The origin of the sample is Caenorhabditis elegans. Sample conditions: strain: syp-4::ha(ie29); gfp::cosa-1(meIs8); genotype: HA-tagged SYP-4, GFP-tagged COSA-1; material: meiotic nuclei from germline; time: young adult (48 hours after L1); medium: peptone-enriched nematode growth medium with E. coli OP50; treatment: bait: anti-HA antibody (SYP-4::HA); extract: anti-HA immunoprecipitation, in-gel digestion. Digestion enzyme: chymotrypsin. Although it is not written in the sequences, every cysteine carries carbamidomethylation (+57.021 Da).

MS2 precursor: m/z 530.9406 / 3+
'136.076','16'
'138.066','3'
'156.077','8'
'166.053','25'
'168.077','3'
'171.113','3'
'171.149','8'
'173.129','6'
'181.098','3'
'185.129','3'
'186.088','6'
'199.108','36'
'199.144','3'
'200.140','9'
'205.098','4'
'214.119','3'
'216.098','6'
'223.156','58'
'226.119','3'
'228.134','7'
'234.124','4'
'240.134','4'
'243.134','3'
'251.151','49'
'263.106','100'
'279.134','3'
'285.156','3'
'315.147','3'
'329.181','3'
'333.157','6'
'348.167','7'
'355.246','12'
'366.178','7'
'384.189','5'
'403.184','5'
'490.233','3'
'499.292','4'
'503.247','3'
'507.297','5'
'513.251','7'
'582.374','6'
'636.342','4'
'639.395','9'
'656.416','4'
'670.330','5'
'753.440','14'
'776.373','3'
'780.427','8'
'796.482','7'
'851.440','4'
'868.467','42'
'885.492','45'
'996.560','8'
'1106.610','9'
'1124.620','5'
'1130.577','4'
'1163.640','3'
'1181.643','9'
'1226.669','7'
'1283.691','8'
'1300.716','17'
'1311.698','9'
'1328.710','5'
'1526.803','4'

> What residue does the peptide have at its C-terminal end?
Methionine (M).

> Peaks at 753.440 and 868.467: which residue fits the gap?
Observed difference: 115.027. Matching residue: aspartate (D). Residue mass: 115.027.

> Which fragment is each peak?
y1 166.053
a2 171.149
y2-CH4SO 199.108
b2 199.144
IGG internal 228.134
y2 263.106
IGGG internal 285.156
QGF internal 333.157
b3 355.246
b6 582.374
b7 639.395
b8 753.440
b9-NH3 851.440
b9 868.467
b10 996.560
b11-H2O 1106.610
b11 1124.620
b12-H2O 1163.640
b12 1181.643
a13 1300.716
b13 1328.710

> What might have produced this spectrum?
VVRIGGGNDKQGFPM(ox) - high

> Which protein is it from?
Small ribosomal subunit protein eS6 (rps-6, Q9NEN6), residues 49 to 63.

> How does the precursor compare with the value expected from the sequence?
The error is +1.0 ppm, given a calculated m/z of 530.9401.